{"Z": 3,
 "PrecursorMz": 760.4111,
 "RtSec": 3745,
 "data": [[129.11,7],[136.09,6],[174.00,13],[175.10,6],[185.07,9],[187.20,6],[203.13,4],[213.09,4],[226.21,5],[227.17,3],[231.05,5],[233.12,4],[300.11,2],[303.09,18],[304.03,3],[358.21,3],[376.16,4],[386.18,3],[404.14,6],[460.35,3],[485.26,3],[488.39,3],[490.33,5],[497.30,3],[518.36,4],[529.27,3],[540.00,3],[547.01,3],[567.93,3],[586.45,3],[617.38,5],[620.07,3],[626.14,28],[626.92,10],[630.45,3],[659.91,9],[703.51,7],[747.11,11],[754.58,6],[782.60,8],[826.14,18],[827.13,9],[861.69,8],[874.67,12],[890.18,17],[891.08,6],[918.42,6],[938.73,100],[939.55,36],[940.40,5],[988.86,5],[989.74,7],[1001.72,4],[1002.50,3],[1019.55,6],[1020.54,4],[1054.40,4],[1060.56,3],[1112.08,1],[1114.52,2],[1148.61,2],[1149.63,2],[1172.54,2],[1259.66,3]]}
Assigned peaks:
497.30  y4
490.33  y9^2+
547.01  y10^2+
703.51  y13^2+
747.11  y14^2+
782.60  y15^2+
826.14  y16^2+
861.69  y17^2+
890.18  y18^2+
938.73  y19^2+
626.14  y19^3+
174.00  b1
303.09  b2
404.14  b3
129.11  y1-18
386.18  b3-18
376.16  a3
659.91  y12^2+ or y20^3+
Proposed peptides:
* [Acetyl]-METPGASASSLLLPAASRPPRK - fairly high
* [Acetyl]-METPGASASSLLLPAASRPRPK - very low
The peaks leave doubt about the order of one residue pair.
Molecular formula: C98H167N29O31S
Calculated mass: 2278.2104 Da
Explained intensity: 54%
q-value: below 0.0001
Protein match: Splicing factor ESS-2 homolog (ESS2, Q96DF8)
Protein positions: 1-22
Taxon: Homo sapiens
Precursor neutral mass: 2278.211 Da
Residues whose order the peaks leave open: S10-L12, P14-R18, P19-K22

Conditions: This sample is of Homo sapiens origin. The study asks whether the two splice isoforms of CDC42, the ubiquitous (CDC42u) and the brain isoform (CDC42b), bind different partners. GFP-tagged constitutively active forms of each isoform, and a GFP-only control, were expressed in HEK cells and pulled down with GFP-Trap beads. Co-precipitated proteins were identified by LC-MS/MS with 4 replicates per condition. The sample: strain: HEK; material: cell lysate; extract: GFP-Trap immunoprecipitation, on-bead trypsin/LysC digest; time: 2 days after transfection. Peptides were generated by digestion with trypsin. Spectra were acquired by HCD fragmentation; the instrument was Orbitrap Fusion. MS2 resolution: low (0.5 m/z tolerance).